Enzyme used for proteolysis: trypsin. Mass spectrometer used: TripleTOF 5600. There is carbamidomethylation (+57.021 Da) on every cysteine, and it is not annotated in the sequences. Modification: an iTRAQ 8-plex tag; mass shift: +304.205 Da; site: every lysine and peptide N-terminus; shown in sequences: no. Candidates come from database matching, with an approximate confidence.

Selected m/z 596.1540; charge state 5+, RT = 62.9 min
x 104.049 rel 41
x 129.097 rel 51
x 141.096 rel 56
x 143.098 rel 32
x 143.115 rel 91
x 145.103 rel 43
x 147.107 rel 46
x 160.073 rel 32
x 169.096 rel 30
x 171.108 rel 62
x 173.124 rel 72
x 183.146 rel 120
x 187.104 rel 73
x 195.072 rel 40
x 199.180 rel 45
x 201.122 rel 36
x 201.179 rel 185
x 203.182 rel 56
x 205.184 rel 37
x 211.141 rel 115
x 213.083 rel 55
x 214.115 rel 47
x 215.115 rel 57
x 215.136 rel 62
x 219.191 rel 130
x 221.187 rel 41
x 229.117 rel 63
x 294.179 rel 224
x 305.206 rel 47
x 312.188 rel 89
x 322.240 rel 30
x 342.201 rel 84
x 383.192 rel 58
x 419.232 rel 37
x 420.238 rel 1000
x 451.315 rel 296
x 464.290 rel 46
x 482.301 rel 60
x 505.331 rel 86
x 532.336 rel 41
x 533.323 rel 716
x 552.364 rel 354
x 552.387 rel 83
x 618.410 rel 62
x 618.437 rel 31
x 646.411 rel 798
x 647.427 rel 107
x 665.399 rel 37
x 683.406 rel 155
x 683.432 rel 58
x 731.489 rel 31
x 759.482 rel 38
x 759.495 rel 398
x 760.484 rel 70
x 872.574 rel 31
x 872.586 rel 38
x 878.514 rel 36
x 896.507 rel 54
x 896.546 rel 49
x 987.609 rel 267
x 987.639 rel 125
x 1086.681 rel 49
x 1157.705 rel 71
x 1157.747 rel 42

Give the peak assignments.
420.238  b1
646.411  b3
533.323  b2
759.495  b4
552.364  y2
451.315  y1
987.609  b6
683.406  y3
505.331  a2
342.201  y3(2+)
1157.705  b8
229.117  int LD
618.410  a3
383.192  int DVAP
896.507  y6
1086.681  b7
665.399  y3-H2O
201.122  int TV
878.514  y6-H2O
872.574  b5
169.096  int AP

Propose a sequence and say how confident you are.
  DILLLDVAPLTLGIETVGGVMTK (confidence 99%)

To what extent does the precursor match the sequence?
Compared with the calculated m/z (596.1561), the error amounts to -3.6 ppm.

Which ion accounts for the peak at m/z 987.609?
That's b6 at m/z 987.609, in other words the first 6 residues (DILLLD), charge 1+.

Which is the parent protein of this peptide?
Luminal-binding protein (Ahy_B03g064609, A0A444ZZY1), residues 421 to 443; it is shared, with other genes numbering 3.